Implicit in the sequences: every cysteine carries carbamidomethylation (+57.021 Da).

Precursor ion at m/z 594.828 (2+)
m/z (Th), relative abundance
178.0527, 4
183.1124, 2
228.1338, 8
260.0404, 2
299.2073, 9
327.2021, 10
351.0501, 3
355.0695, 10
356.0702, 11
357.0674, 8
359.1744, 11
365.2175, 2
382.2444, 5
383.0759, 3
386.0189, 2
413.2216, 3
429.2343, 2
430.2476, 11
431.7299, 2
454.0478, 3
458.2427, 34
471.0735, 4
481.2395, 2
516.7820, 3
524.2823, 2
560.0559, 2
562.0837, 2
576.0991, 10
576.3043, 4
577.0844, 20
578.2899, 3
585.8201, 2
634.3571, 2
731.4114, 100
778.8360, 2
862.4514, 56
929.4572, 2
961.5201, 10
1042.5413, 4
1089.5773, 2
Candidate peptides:
1. VGAVMPSGMVIK, firm
Molecular formula: C52H93N13O14S2
Calculated monoisotopic mass: 1187.6406 Da
Explained intensity: 70%
Residues the ladder does not order: S7-V10
Peak labels:
228.1338 b(3)
299.2073 a(4)
327.2021 b(4)
359.1744 internal GAVM
430.2476 a(5)
431.7299 y(8)++
458.2427 b(5)
516.7820 y(10)++
585.8201 p-H2O++
634.3571 y(6)
731.4114 y(7)
862.4514 y(8)
929.4572 b(10)
961.5201 y(9)
1042.5413 b(11)
1089.5773 y(11)

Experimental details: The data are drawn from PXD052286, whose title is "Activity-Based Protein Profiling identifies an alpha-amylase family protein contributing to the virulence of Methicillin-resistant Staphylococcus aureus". Taxon: Staphylococcus aureus. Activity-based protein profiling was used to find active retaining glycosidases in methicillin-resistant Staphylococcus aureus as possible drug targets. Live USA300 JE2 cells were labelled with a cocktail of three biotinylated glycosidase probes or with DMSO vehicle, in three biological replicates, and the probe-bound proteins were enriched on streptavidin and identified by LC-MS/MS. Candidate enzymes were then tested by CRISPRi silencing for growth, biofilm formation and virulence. Conditions of this sample: strain: USA300 JE2; material: cells; medium: tryptic soy agar with 100 mM MgCl2; time: 24 h growth; extract: streptavidin enrichment of probe-labelled proteins. Peptides were produced with trypsin as the protease. How were the spectra acquired? On LTQ Orbitrap, using CID.